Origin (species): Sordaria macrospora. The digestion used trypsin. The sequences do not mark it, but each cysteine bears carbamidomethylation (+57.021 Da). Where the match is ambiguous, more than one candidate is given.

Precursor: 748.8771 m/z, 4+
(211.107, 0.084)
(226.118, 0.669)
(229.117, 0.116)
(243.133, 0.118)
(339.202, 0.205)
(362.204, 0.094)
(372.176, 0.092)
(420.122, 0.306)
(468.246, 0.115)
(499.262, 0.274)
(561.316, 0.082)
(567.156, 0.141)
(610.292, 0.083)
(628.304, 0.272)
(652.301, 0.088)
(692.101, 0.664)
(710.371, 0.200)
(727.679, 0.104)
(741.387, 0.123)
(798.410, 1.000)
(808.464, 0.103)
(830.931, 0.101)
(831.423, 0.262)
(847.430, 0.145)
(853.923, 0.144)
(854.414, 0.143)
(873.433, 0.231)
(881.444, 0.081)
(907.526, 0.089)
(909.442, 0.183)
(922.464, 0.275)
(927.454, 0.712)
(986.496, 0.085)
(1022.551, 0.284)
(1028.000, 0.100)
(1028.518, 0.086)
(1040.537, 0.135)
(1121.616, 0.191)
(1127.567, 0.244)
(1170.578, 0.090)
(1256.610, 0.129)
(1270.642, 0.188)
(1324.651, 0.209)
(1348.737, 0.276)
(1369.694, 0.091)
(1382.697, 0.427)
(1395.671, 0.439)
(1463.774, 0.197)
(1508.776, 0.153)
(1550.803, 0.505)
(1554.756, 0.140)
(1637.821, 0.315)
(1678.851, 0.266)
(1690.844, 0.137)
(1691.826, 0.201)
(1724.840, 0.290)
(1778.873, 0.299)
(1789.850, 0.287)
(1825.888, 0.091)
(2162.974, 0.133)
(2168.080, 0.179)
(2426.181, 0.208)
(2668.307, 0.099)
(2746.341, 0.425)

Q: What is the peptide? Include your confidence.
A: EVPQLEELYISHNALESLEGLEHNTK
Confidence: near certain, 99%
Other candidates: -

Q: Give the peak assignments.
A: 211.107: b2-H2O; 229.117: b2; 339.202: internal PQL; 362.204: y3; 372.176: internal LEE; 468.246: internal PQLE; 499.262: y4; 610.292: y5-H2O; 628.304: y5; 710.371: internal PQLEEL; 741.387: y6; 798.410: y7; 909.442: y8-H2O; 927.454: y8; 1028.000: y18++; 1040.537: y9; 1127.567: y10; 1256.610: y11; 1369.694: y12; 1382.697: y24++; 1691.826: y15; 1778.873: y16; 2168.080: y19; 2426.181: y21; 2746.341: y24-H2O